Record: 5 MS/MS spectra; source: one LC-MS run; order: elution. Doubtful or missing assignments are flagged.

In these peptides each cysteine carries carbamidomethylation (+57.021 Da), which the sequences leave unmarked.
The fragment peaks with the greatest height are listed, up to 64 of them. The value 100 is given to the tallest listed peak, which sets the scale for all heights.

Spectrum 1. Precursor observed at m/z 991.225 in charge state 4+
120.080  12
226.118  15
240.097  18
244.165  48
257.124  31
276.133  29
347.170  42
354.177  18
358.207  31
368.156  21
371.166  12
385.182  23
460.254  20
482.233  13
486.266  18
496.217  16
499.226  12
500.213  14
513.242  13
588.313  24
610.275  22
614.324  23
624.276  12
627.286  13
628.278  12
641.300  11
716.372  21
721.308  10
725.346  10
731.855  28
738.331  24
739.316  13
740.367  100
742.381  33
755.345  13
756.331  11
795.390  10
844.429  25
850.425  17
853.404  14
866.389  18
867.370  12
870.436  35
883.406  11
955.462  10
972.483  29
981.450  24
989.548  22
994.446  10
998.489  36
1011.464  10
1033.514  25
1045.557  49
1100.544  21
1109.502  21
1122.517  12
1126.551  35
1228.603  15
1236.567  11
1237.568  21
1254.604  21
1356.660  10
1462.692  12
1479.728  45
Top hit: FQALQQQQQQQQNQQQQN[Deamidated]QQPQQQQQQQQNPK with an M+1 precursor
Probability: 0.55
Close rivals: FQALQQQQQQQQNQQ[Deamidated]QQNQQPQQQQQQQQNPK with an M+1 precursor, 0.15; other, 0.30
Fragment annotation for the leading candidate:
120.080  12 "Imm-F"
226.118  15 "int. QP"
240.097  18 "?"
244.165  48 "y(2)"
257.124  31 "int. QQ"
276.133  29 "b(2)"
347.170  42 "b(3)"
354.177  18 "int. QQP"
358.207  31 "y(3)"
368.156  21 "?"
371.166  12 "int. QQN"
385.182  23 "int. QQQ"
460.254  20 "b(4)"
482.233  13 "int. QQPQ"
486.266  18 "y(4)"
496.217  16 "?"
499.226  12 "int. QQQN"
500.213  14 "?"
513.242  13 "int. QQQQ"
588.313  24 "b(5)"
610.275  22 "?"
614.324  23 "y(5)"
624.276  12 "?"
627.286  13 "?"
628.278  12 "?"
641.300  11 "?"
716.372  21 "b(6)"
721.308  10 "?"
725.346  10 "?"
731.855  28 "y(12)-NH3++"
738.331  24 "?"
739.316  13 "?"
740.367  100 "y(12)++"
742.381  33 "y(6)"
755.345  13 "?"
756.331  11 "?"
795.390  10 "?"
844.429  25 "b(7)"
850.425  17 "?"
853.404  14 "?"
866.389  18 "?"
867.370  12 "?"
870.436  35 "y(7)"
883.406  11 "?"
955.462  10 "b(8)-NH3"
972.483  29 "b(8)"
981.450  24 "y(16)-NH3++"
989.548  22 "?"
994.446  10 "?"
998.489  36 "?"
1011.464  10 "?"
1033.514  25 "?"
1045.557  49 "?"
1100.544  21 "b(9)"
1109.502  21 "y(18)-NH3++"
1122.517  12 "?"
1126.551  35 "y(9)"
1228.603  15 "b(10)"
1236.567  11 "?"
1237.568  21 "?"
1254.604  21 "y(10)"
1356.660  10 "b(11)"
1462.692  12 "y(12)-NH3"
1479.728  45 "y(12)"

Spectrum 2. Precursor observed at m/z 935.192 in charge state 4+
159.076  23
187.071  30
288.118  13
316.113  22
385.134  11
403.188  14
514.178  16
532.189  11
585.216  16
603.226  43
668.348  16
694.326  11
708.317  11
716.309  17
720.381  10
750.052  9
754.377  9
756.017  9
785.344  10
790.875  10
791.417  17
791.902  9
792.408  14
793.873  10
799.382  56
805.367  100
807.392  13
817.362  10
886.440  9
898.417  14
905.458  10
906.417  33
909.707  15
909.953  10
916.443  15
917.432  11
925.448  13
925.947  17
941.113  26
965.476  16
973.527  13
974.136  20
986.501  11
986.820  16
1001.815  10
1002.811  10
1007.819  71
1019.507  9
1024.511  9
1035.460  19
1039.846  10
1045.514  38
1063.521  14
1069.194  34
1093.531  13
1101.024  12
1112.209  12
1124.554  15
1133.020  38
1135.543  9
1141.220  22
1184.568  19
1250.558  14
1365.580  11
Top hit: DAESEAITVTAKQQPTM[Oxidation]QANKLDSQETPSTEESR with an M+1 precursor
Probability: 0.80
Close rivals: other, 0.20
Fragment annotation:
159.076  23 "a(2)"
187.071  30 "b(2)"
288.118  13 "a(3)"
316.113  22 "b(3)"
385.134  11 "b(4)-H2O"
403.188  14 "y(7)++"
514.178  16 "b(5)-H2O"
532.189  11 "b(5)"
585.216  16 "b(6)-H2O"
603.226  43 "b(6)"
668.348  16 "?"
694.326  11 "?"
708.317  11 "y(6)"
716.309  17 "b(7)"
720.381  10 "?"
750.052  9 "?"
754.377  9 "?"
756.017  9 "?"
785.344  10 "?"
790.875  10 "?"
791.417  17 "?"
791.902  9 "?"
792.408  14 "?"
793.873  10 "?"
799.382  56 "?"
805.367  100 "y(7)"
807.392  13 "?"
817.362  10 "b(8)"
886.440  9 "?"
898.417  14 "b(9)-H2O"
905.458  10 "?"
906.417  33 "y(8)"
909.707  15 "?"
909.953  10 "?"
916.443  15 "?"
917.432  11 "?"
925.448  13 "?"
925.947  17 "?"
941.113  26 "y(25)+++"
965.476  16 "?"
973.527  13 "?"
974.136  20 "y(26)+++"
986.501  11 "?"
986.820  16 "?"
1001.815  10 "?"
1002.811  10 "?"
1007.819  71 "y(27)+++"
1019.507  9 "?"
1024.511  9 "?"
1035.460  19 "y(9)"
1039.846  10 "?"
1045.514  38 "y(28)+++"
1063.521  14 "?"
1069.194  34 "y(29)+++"
1093.531  13 "?"
1101.024  12 "y(20)-CH4SO++"
1112.209  12 "y(30)+++"
1124.554  15 "?"
1133.020  38 "y(20)++"
1135.543  9 "?"
1141.220  22 "y(31)+++"
1184.568  19 "?"
1250.558  14 "y(11)"
1365.580  11 "y(12)"

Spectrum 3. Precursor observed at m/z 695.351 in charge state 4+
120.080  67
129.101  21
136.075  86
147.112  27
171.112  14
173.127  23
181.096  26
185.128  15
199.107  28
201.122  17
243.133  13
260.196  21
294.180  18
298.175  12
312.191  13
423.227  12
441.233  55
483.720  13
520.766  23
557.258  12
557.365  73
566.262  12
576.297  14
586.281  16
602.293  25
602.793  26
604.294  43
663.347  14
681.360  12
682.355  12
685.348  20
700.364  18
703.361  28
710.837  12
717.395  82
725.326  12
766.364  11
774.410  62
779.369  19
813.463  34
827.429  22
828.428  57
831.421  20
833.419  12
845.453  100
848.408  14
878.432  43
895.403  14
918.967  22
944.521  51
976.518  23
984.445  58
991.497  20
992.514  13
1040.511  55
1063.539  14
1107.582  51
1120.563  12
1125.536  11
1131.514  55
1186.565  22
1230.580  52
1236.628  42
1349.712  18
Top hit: SKFM[Oxidation]TNSTAFVPTIEYVQCPTVIK with an M+1 precursor
Probability: 0.99
Close rivals: none found
Fragment annotation:
120.080  67 "Imm-F"
129.101  21 "y(1)-H2O"
136.075  86 "Imm-Y"
147.112  27 "y(1)"
171.112  14 "?"
173.127  23 "int. TV-CO"
181.096  26 "?"
185.128  15 "?"
199.107  28 "b(2)-NH3"
201.122  17 "int. TV"
243.133  13 "int. IE"
260.196  21 "y(2)"
294.180  18 "int. PTI-H2O"
298.175  12 "int. VPT"
312.191  13 "int. PTI"
423.227  12 "y(7)++"
441.233  55 "int. PTIE"
483.720  13 "b(9)-H2O++"
520.766  23 "?"
557.258  12 "b(10)-H2O++"
557.365  73 "y(5)"
566.262  12 "b(10)++"
576.297  14 "?"
586.281  16 "?"
602.293  25 "?"
602.793  26 "?"
604.294  43 "int. PTIEY"
663.347  14 "?"
681.360  12 "?"
682.355  12 "?"
685.348  20 "?"
700.364  18 "y(6)-NH3"
703.361  28 "int. PTIEYV"
710.837  12 "?"
717.395  82 "y(6)"
725.326  12 "b(6)"
766.364  11 "?"
774.410  62 "y(13)++"
779.369  19 "?"
813.463  34 "?"
827.429  22 "?"
828.428  57 "y(7)-NH3"
831.421  20 "?"
833.419  12 "?"
845.453  100 "y(7)"
848.408  14 "?"
878.432  43 "?"
895.403  14 "b(8)-H2O"
918.967  22 "?"
944.521  51 "y(8)"
976.518  23 "?"
984.445  58 "b(9)"
991.497  20 "?"
992.514  13 "?"
1040.511  55 "?"
1063.539  14 "?"
1107.582  51 "y(9)"
1120.563  12 "?"
1125.536  11 "?"
1131.514  55 "b(10)"
1186.565  22 "?"
1230.580  52 "b(11)"
1236.628  42 "y(10)"
1349.712  18 "y(11)"

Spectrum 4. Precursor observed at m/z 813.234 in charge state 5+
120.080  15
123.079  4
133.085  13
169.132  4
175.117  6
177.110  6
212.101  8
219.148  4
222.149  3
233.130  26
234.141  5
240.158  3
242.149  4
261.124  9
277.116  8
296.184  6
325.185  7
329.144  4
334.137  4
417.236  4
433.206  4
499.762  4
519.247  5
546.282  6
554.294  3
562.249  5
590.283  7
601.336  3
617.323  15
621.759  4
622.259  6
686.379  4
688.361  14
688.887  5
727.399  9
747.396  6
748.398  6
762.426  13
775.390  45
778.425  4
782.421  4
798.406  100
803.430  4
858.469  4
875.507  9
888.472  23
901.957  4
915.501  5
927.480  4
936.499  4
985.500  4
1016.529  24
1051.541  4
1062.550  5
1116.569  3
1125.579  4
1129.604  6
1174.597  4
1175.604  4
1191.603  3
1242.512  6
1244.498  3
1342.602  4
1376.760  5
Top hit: SRMLPTITLDDVYRPAAESKIFTPNLLQISAAELER with an M+3 precursor
Probability: 0.75
Close rivals: SRMLPTITLDDVYRPAAESKIFTPN[Deamidated]LLQISAAELER with an M+2 precursor, 0.10
A deamidated peptide is hard to tell from a heavier isotope of the unmodified one.
Fragment annotation for the leading candidate:
120.080  15 "Imm-F"
123.079  4 "?"
133.085  13 "?"
169.132  4 "?"
175.117  6 "y(1)"
177.110  6 "?"
212.101  8 "?"
219.148  4 "?"
222.149  3 "?"
233.130  26 "?"
234.141  5 "?"
240.158  3 "?"
242.149  4 "?"
261.124  9 "?"
277.116  8 "?"
296.184  6 "?"
325.185  7 "int. PNL"
329.144  4 "?"
334.137  4 "?"
417.236  4 "y(3)"
433.206  4 "?"
499.762  4 "y(9)-H2O++"
519.247  5 "?"
546.282  6 "y(4)"
554.294  3 "?"
562.249  5 "?"
590.283  7 "?"
601.336  3 "?"
617.323  15 "y(5)"
621.759  4 "?"
622.259  6 "?"
686.379  4 "?"
688.361  14 "y(6)"
688.887  5 "?"
727.399  9 "y(13)++"
747.396  6 "?"
748.398  6 "?"
762.426  13 "?"
775.390  45 "y(7)"
778.425  4 "?"
782.421  4 "b(7)-NH3"
798.406  100 "?"
803.430  4 "?"
858.469  4 "?"
875.507  9 "?"
888.472  23 "y(8)"
901.957  4 "?"
915.501  5 "?"
927.480  4 "?"
936.499  4 "?"
985.500  4 "?"
1016.529  24 "y(9)"
1051.541  4 "?"
1062.550  5 "?"
1116.569  3 "?"
1125.579  4 "?"
1129.604  6 "y(10)"
1174.597  4 "?"
1175.604  4 "?"
1191.603  3 "?"
1242.512  6 "?"
1244.498  3 "?"
1342.602  4 "?"
1376.760  5 "?"

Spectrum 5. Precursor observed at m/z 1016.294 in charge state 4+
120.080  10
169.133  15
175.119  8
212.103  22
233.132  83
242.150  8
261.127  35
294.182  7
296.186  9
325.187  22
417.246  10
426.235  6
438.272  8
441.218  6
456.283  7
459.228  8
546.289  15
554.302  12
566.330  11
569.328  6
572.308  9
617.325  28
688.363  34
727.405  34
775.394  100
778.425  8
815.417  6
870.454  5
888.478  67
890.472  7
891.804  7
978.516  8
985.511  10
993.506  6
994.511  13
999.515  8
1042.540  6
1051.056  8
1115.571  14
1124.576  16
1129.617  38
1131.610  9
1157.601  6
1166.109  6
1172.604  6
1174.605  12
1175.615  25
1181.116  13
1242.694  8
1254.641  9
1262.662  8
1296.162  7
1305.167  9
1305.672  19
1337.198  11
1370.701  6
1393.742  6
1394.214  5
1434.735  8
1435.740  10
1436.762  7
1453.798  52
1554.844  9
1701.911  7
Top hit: SRMLPTITLDDVYRPAAESKIFTPNLLQISAAELER with an M+3 precursor
Probability: 0.90
Close rivals: none found
Fragment annotation:
120.080  10 "Imm-F"
169.133  15 "?"
175.119  8 "y(1)"
212.103  22 "int. PN"
233.132  83 "?"
242.150  8 "int. LQ"
261.127  35 "?"
294.182  7 "?"
296.186  9 "?"
325.187  22 "int. PNL"
417.246  10 "y(3)"
426.235  6 "int. TPNL"
438.272  8 "int. PNLL"
441.218  6 "?"
456.283  7 "?"
459.228  8 "?"
546.289  15 "y(4)"
554.302  12 "?"
566.330  11 "int. PNLLQ"
569.328  6 "?"
572.308  9 "?"
617.325  28 "y(5)"
688.363  34 "y(6)"
727.405  34 "y(13)++"
775.394  100 "y(7)"
778.425  8 "?"
815.417  6 "?"
870.454  5 "?"
888.478  67 "y(8)"
890.472  7 "?"
891.804  7 "?"
978.516  8 "?"
985.511  10 "?"
993.506  6 "?"
994.511  13 "?"
999.515  8 "y(9)-NH3"
1042.540  6 "?"
1051.056  8 "?"
1115.571  14 "?"
1124.576  16 "?"
1129.617  38 "y(10)"
1131.610  9 "?"
1157.601  6 "?"
1166.109  6 "?"
1172.604  6 "?"
1174.605  12 "?"
1175.615  25 "?"
1181.116  13 "?"
1242.694  8 "y(11)"
1254.641  9 "?"
1262.662  8 "?"
1296.162  7 "?"
1305.167  9 "?"
1305.672  19 "?"
1337.198  11 "?"
1370.701  6 "?"
1393.742  6 "?"
1394.214  5 "?"
1434.735  8 "?"
1435.740  10 "?"
1436.762  7 "y(13)-NH3"
1453.798  52 "y(13)"
1554.844  9 "y(14)"
1701.911  7 "y(15)"

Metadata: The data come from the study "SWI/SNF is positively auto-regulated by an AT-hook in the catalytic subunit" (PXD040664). organism=Saccharomyces cerevisiae. The study examines how the AT-hook in the catalytic subunit Snf2 regulates yeast SWI/SNF chromatin remodeling activity. Here, purified yeast SWI/SNF bound to nucleosomes was chemically crosslinked and analysed by crosslinking mass spectrometry to map contacts of the AT-hook with the SnAC and ATPase domains and with histones. Sample details: material: purified SWI/SNF complex bound to nucleosomes; treatment: BS3 crosslinking; dose: 115 uM BS3; time: 2 h crosslinking. Protease for the digest: trypsin. Instrument used: LTQ Orbitrap Elite. Fragmentation used: HCD.